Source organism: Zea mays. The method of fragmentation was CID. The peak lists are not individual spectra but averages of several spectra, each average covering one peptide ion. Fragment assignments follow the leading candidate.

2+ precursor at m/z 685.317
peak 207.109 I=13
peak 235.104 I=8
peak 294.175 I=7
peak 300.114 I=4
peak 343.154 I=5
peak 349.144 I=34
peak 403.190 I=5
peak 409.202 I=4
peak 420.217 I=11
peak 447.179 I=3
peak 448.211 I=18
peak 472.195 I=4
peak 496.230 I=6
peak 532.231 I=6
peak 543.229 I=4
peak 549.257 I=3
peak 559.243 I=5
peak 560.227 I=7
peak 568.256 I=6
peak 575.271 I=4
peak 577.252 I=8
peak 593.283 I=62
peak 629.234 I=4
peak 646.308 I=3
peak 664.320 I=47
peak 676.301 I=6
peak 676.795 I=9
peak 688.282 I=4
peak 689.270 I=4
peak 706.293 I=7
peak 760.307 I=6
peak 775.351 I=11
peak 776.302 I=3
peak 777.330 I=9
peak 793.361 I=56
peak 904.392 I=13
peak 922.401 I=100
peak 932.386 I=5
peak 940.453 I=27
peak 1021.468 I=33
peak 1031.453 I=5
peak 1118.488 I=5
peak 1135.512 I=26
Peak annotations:
| m/z | ion |
|---|---|
| 922.401 | y8 |
| 593.283 | y5 |
| 793.361 | y7 |
| 664.320 | y6 |
| 349.144 | b3 |
| 1021.468 | y9 |
| 1135.512 | y10 |
| 448.211 | b4 |
| 904.392 | y8-H2O |
| 207.109 | a2 |
| 775.351 | y7-H2O |
| 420.217 | a4 |
| 676.795 | precursor-NH3^2 |
| 777.330 | b7 |
| 235.104 | b2 |
| 577.252 | b5 |
| 706.293 | b6 |
| 560.227 | b5-NH3 |
| 294.175 | y2 |
| 568.256 | y10^2 |
| 676.301 | precursor-H2O^2 |
| 496.230 | y4 |
| 760.307 | b7-NH3 |
| 1118.488 | y10-NH3 |
| 559.243 | b5-H2O |
| 343.154 | int(NVE) |
| 409.202 | y3 |
| 575.271 | y5-H2O |
| 689.270 | b6-NH3 |
| 300.114 | int(PSD) |
| 688.282 | b6-H2O |
| 472.195 | int(NVEE) |
| 646.308 | y6-H2O |
| 447.179 | int(PSDF) |
| 549.257 | a5 |
Interpretation: SFNVEEAPSDFK
Chance of being right: 0.99
PTMs: none; Elemental formula: C61H88N14O22; Monoisotopic mass: 1368.6198 Da; Cleavages seen: 9 of 11